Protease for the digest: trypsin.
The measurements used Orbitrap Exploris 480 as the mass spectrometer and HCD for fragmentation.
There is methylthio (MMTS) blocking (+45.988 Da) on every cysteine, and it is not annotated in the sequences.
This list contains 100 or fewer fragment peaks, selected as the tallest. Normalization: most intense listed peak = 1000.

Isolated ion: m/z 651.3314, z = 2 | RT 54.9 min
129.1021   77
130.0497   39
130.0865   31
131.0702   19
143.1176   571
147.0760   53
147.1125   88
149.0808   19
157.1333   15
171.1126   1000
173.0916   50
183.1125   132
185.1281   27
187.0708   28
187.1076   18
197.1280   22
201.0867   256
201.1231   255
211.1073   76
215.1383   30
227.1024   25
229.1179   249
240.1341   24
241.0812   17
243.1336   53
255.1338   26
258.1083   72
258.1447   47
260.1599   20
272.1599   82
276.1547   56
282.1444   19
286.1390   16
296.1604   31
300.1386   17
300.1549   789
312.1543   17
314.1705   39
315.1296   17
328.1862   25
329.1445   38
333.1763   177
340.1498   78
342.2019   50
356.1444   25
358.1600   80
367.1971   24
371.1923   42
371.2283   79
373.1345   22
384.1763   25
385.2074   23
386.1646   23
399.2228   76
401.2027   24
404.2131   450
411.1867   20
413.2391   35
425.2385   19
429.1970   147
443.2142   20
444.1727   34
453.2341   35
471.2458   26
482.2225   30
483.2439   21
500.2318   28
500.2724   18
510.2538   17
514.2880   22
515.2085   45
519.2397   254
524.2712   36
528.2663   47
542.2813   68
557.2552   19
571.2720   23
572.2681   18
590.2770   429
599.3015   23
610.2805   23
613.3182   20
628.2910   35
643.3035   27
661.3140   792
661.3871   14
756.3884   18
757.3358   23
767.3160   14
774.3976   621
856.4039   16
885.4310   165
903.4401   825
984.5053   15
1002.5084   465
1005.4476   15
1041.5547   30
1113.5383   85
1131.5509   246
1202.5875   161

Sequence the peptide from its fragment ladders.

For the precursor at m/z 651.3314 in charge state 2+, the neutral mass is 1300.648 Da.

For the y series, read from the C-terminus and start from water plus a proton (19.018):
y1 147.1125: +128.0947 = K
y2 276.1547: +129.0422 = E
y3 333.1763: +57.0216 = G
y4 404.2131: +71.0368 = A
y5 519.2397: +115.0266 = D
y6 590.2770: +71.0373 = A
y7 661.3140: +71.0370 = A
y8 774.3976: +113.0836 = L/I
y9 903.4401: +129.0425 = E
y10 1002.5084: +99.0683 = V
y11 1131.5509: +129.0425 = E
y12 1202.5875: +71.0366 = A
Spacing between the final y ion and MH+: 99.07 = V

b series, N-terminal residue first, counted from a proton (1.007):
b2 171.1126: +170.1053 = perhaps A + V, or G + L/I (order unknown)
b3 300.1549: +129.0423 = E
b4 399.2228: +99.0679 = V
b5 528.2663: +129.0435 = E

The matched sequence, VAEVELAADAGEK, has a theoretical mass of 1300.651 Da. The masses do not tell L from I, so that choice is not read from the ladders.

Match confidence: 99%
Fragment assignments: 147.1125 = y1, 276.1547 = y2, 333.1763 = y3, 404.2131 = y4, 519.2397 = y5, 590.2770 = y6, 661.3140 = y7, 774.3976 = y8, 903.4401 = y9, 1002.5084 = y10, 1131.5509 = y11, 1202.5875 = y12, 171.1126 = b2, 300.1549 = b3, 399.2228 = b4, 528.2663 = b5, 129.1021 = y1-H2O, 130.0865 = y1-NH3, 258.1447 = y2-H2O, 572.2681 = y6-H2O, 643.3035 = y7-H2O, 756.3884 = y8-H2O, 885.4310 = y9-H2O, 443.2142 = y9-H2O++, 984.5053 = y10-H2O, 1113.5383 = y11-H2O, 282.1444 = b3-H2O, 510.2538 = b5-H2O, 143.1176 = a2, 272.1599 = a3, 371.2283 = a4, 500.2724 = a5, 157.1333 = LA-CO internal, 173.0916 = AE-CO internal, 185.1281 = LA internal, 187.0708 = AD internal, 201.0867 = AE internal, 201.1231 = EV-CO internal, 211.1073 = EV-H2O internal, 215.1383 = EL-CO internal, 229.1179 = EV internal, 243.1336 = EL internal, 258.1083 = AAD internal, 296.1604 = ELA-H2O internal, 314.1705 = ELA internal, 315.1296 = ADAG internal, 329.1445 = AADA internal, 340.1498 = EVE-H2O internal, 342.2019 = VEL internal, 358.1600 = EVE internal, 371.1923 = LAAD internal, 373.1345 = DAGE internal, 385.2074 = ELAA internal, 413.2391 = VELA internal, 429.1970 = AEVE internal, 471.2458 = EVEL internal